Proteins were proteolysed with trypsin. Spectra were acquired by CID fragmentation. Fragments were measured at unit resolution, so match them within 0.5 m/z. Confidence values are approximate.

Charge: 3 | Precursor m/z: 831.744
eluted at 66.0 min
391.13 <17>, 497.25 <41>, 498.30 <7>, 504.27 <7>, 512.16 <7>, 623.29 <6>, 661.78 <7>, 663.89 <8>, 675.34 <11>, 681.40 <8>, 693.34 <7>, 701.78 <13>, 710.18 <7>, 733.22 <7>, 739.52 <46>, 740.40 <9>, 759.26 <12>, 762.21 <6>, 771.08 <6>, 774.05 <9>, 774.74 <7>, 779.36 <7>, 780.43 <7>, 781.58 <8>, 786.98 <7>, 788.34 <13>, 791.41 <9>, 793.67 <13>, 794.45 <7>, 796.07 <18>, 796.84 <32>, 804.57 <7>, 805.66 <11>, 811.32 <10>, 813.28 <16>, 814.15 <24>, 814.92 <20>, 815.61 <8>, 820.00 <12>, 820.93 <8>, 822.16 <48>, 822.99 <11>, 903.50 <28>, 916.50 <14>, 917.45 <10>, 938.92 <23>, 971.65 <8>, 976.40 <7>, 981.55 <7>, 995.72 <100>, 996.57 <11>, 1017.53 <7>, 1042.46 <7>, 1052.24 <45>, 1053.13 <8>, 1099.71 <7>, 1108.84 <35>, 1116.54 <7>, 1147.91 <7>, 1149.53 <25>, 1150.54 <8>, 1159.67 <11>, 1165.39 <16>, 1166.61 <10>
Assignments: b3 391.13; b4 504.27; y4 512.16; y10²⁺ 623.29; y5 675.34; y18³⁺ 701.78; y19³⁺ or b13²⁺ 739.52; y13²⁺ 759.26; y6 788.34; a7 811.32; y15²⁺ 903.50; y7 916.50; y7 iso1 917.45; y16²⁺ 938.92; b8 976.40; y17²⁺ 995.72; y18²⁺ 1052.24; y19²⁺ 1108.84
What it could be:
* NYLLLAC[Trioxidation]HASNETVQLYHLSR 0.80
* none of these 0.20
Precursor neutral mass: 2492.210 Da